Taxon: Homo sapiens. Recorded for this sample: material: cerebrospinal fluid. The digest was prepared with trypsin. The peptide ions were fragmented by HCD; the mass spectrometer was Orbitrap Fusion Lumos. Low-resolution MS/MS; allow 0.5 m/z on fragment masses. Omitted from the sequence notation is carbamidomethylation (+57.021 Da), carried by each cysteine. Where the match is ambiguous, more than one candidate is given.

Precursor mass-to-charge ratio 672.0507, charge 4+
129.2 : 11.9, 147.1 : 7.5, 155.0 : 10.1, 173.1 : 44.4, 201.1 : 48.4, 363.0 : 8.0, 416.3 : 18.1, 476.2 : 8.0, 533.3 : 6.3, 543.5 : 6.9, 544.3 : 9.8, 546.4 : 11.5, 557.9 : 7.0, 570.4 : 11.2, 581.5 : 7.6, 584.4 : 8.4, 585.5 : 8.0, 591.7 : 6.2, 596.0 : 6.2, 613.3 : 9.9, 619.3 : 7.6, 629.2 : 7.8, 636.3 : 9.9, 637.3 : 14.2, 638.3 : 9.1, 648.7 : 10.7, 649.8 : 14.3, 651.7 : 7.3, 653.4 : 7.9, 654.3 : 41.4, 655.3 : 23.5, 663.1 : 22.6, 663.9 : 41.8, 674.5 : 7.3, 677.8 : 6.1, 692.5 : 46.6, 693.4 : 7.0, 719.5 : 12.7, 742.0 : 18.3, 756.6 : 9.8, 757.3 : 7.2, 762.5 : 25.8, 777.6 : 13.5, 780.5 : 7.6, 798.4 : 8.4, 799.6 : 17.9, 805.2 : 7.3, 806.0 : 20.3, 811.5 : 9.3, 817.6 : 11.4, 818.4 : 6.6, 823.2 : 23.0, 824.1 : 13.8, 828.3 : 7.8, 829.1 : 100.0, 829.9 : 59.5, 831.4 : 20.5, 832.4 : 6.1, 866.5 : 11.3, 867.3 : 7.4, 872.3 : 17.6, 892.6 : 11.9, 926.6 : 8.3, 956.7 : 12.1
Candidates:
* AEAEEN[+0.9840]EKETAVSTEDDSHHKAEK (75%)
* AEAEENEKETAVSTEDDSHHKAEK isolated at M+1 (5%)
Measured neutral mass: 2684.174 Da
Matched peaks for the first candidate:
129.2 : 11.9 "y1-H2O", 147.1 : 7.5 "y1", 155.0 : 10.1 "none", 173.1 : 44.4 "a2", 201.1 : 48.4 "b2", 363.0 : 8.0 "none", 416.3 : 18.1 "none", 476.2 : 8.0 "y8²⁺", 533.3 : 6.3 "none", 543.5 : 6.9 "none", 544.3 : 9.8 "none", 546.4 : 11.5 "none", 557.9 : 7.0 "none", 570.4 : 11.2 "none", 581.5 : 7.6 "none", 584.4 : 8.4 "none", 585.5 : 8.0 "none", 591.7 : 6.2 "none", 596.0 : 6.2 "none", 613.3 : 9.9 "none", 619.3 : 7.6 "none", 629.2 : 7.8 "none", 636.3 : 9.9 "none", 637.3 : 14.2 "none", 638.3 : 9.1 "none", 648.7 : 10.7 "none", 649.8 : 14.3 "none", 651.7 : 7.3 "b12²⁺", 653.4 : 7.9 "none", 654.3 : 41.4 "none", 655.3 : 23.5 "none", 663.1 : 22.6 "none", 663.9 : 41.8 "none", 674.5 : 7.3 "none", 677.8 : 6.1 "none", 692.5 : 46.6 "y12²⁺", 693.4 : 7.0 "none", 719.5 : 12.7 "y19³⁺", 742.0 : 18.3 "y13²⁺", 756.6 : 9.8 "none", 757.3 : 7.2 "b7-NH3", 762.5 : 25.8 "y20³⁺", 777.6 : 13.5 "y14²⁺", 780.5 : 7.6 "none", 798.4 : 8.4 "none", 799.6 : 17.9 "none", 805.2 : 7.3 "none", 806.0 : 20.3 "none", 811.5 : 9.3 "none", 817.6 : 11.4 "none", 818.4 : 6.6 "none", 823.2 : 23.0 "none", 824.1 : 13.8 "none", 828.3 : 7.8 "none", 829.1 : 100.0 "y22³⁺", 829.9 : 59.5 "none", 831.4 : 20.5 "none", 832.4 : 6.1 "none", 866.5 : 11.3 "none", 867.3 : 7.4 "none", 872.3 : 17.6 "y23³⁺", 892.6 : 11.9 "y16²⁺", 926.6 : 8.3 "none", 956.7 : 12.1 "y17²⁺"